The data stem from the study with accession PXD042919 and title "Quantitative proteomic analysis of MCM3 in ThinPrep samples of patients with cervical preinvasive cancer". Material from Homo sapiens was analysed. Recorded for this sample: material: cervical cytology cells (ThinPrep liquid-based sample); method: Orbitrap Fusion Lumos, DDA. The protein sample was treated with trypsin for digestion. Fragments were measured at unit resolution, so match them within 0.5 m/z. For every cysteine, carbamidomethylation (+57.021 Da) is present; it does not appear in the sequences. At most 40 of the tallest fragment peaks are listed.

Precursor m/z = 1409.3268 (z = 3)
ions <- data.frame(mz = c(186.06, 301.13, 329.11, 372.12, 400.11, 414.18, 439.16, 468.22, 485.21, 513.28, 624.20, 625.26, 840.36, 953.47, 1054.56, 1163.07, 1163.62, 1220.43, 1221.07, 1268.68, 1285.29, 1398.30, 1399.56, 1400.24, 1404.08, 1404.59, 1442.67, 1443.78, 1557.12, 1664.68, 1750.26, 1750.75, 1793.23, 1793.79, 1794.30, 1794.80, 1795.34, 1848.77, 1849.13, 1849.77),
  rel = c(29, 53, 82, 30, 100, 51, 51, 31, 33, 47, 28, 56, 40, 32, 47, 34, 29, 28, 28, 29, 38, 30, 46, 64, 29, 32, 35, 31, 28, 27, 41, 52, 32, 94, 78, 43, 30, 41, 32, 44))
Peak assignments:
* 439.16 = y3+
* 625.26 = y5+
* 840.36 = y7+
* 953.47 = y8+
* 1054.56 = y9+
* 1268.68 = y11+
* 1442.67 = y13+
* 1163.07 = y21++
* 1220.43 = y22++
* 1399.56 = y25++
* 1557.12 = y28++
* 1664.68 = y30++
* 1750.26 = y32++
* 1793.79 = y33++
* 329.11 = b3+
* 400.11 = b4+
* 513.28 = b5+
* 624.20 = b6-NH3+
* 301.13 = a3+
* 372.12 = a4+
* 1443.78 = y13+ M+1
Proposed peptides:
* VDNALQSGNSQESVTEQDSKDSTYSLSSTLTLSKADYEK 0.90
PTMs: none
Molecular formula: C175H281N47O74
Precursor error: -2.0 ppm
Matched intensity: 56%
Backbone bonds with an ion: 17 of 38
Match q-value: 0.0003
Order not fixed by the main ion series: V1-N3, G8-N9, S10-Q11, E12-V14, T15-Q17, S19-L26, T29-L30, S33-K34, A35-D36, Y37-K39